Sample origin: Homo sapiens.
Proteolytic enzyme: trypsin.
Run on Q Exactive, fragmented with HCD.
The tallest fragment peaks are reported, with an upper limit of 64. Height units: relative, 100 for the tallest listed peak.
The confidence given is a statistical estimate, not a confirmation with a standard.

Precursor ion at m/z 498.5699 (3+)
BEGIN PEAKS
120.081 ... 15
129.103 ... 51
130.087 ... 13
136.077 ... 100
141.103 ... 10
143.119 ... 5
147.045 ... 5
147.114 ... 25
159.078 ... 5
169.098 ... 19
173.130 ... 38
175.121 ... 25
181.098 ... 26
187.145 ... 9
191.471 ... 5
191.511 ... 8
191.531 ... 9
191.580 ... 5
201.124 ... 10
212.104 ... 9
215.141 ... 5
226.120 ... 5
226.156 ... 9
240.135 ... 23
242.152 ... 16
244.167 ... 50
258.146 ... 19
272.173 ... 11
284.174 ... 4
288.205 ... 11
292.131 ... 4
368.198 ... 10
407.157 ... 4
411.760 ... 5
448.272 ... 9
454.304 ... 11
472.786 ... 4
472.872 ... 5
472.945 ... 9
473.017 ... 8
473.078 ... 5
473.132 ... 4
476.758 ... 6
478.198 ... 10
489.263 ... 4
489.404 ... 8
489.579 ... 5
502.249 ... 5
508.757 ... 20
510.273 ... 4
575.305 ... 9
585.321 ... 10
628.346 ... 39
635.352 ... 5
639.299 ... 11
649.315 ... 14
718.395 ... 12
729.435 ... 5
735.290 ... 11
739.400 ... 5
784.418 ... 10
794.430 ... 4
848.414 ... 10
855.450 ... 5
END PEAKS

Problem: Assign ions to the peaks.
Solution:
* 120.08 = Imm-F
* 129.10 = y1-H2O
* 130.09 = y1-NH3
* 136.08 = Imm-Y
* 147.11 = y1
* 240.14 = internal-APA
* 284.17 = y2
* 292.13 = b2
* 368.20 = internal-PAAQ
* 407.16 = b3
* 476.76 = y9-CH4SO^2+
* 478.20 = b4
* 502.25 = y4
* 508.76 = y9^2+
* 585.32 = y5-CH4SO
* 649.32 = y5
* 784.42 = y7-CH4SO
* 848.41 = y7
* 855.45 = y8-CH4SO

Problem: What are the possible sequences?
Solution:
- YQDAPAAQFM[Oxidation]AHK: 0.99

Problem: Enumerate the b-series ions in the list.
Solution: b2, b3 and b4.

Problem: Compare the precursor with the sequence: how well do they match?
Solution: Theoretical m/z 498.5662; mass error +7.3 ppm.

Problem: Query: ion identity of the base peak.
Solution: m/z 136.077 is identified as Imm-Y, representing the immonium ion of tyrosine.

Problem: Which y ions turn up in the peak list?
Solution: y1, y2, y4, y5, y7 and y9.